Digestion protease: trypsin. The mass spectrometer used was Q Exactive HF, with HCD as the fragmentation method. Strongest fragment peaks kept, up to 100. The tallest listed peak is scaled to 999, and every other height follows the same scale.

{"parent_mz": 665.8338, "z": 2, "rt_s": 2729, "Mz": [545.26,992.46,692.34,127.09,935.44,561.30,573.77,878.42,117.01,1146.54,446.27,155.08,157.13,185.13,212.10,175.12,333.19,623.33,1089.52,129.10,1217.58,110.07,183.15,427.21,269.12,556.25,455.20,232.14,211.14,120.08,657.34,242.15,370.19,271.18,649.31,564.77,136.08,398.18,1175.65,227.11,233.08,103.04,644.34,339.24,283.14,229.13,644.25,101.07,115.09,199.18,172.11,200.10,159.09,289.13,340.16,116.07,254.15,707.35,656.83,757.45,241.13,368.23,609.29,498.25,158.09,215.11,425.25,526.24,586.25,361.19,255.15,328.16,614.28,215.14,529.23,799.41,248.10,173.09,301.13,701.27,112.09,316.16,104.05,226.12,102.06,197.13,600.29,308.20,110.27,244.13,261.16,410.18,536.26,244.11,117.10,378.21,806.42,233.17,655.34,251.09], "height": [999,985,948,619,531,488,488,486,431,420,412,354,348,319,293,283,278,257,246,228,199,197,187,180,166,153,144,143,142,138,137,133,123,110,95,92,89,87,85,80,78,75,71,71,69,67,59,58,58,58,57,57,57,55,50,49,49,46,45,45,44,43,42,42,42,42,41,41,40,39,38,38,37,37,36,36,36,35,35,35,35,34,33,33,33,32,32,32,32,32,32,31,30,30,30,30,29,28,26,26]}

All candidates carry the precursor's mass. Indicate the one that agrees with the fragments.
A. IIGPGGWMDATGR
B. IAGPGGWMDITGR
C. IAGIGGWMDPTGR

B, namely IAGPGGWMDITGR.

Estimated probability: 99%
Labelled peaks: 104.05: imm. M; 112.09: imm. R-NH3; 127.09: internal GP-CO; 155.08: internal GP; 157.13: a2; 158.09: y1-NH3; 159.09: imm. W; 175.12: y1; 185.13: b2; 197.13: internal IT-H2O; 212.10: internal GPG; 215.11: y2-NH3; 215.14: internal IT; 226.12: internal AGP; 232.14: y2; 242.15: b3; 244.11: internal GW; 269.12: internal GPGG; 283.14: internal AGPG; 301.13: internal GGW; 316.16: y3-NH3; 333.19: y3; 378.21: b5-H2O; 398.18: internal PGGW; 446.27: y4; 529.23: internal PGGWM; 536.26: y10-H2O(2+); 545.26: y10(2+); 561.30: y5; 564.77: y11-H2O(2+); 573.77: y11(2+); 600.29: y12-H2O(2+); 609.29: y12(2+); 644.25: internal PGGWMD; 656.83: prec-H2O(2+); 692.34: y6; 878.42: y7; 935.44: y8; 992.46: y9; 1089.52: y10; 1146.54: y11; 1217.58: y12